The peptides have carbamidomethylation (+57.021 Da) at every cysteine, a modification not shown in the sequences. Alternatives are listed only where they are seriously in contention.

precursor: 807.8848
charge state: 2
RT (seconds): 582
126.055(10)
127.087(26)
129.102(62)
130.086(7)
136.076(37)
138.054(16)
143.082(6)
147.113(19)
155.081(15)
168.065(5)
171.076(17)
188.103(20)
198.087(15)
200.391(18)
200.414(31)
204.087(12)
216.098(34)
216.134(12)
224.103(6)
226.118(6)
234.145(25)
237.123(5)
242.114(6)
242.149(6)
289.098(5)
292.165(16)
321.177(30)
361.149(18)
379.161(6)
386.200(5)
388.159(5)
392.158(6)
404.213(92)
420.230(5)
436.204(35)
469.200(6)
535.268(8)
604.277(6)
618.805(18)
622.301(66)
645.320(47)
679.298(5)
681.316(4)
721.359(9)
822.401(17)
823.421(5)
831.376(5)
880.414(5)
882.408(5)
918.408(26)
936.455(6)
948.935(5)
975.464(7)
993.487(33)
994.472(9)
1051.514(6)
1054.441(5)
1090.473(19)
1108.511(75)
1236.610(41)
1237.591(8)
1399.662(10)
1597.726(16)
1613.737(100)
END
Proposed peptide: NTYKDGNTVSVDSSK
Confidence: very strong
Monoisotopic mass: 1613.7533 Da
Precursor error: +1.1 ppm
Share of listed intensity explained: 51%
Backbone bonds with an ion: 12 of 14
Observed mass: 1613.755 Da
Fragment annotation:
- y1 +K, 147.113
- y2 +S, 234.145
- y3 +S, 321.177
- y4 +D, 436.204
- y5 +V, 535.268
- y6 +S, 622.301
- y7 +V, 721.359
- y9 +NT, 936.455
- y10 +G, 993.487
- y11 +D, 1108.511
- y12 +K, 1236.610
- y12++, 618.805
- y13 +Y, 1399.662
- b2 +NT, 216.098
- b3 +Y, 379.161
- b6 +KDG, 679.298
- y1-H2O, 129.102
- y1-NH3, 130.086
- y2-H2O, 216.134
- b2-H2O, 198.087
- b3-H2O, 361.149
- b5-H2O, 604.277
- b9-H2O, 975.464
- a2, 188.103
- internal-YK, 292.165
- imm(Y), 136.076

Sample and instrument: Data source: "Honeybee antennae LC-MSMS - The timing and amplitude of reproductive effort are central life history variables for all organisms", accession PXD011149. Derived from Apis mellifera. Enzyme used for proteolysis: trypsin. The instrument was Q Exactive.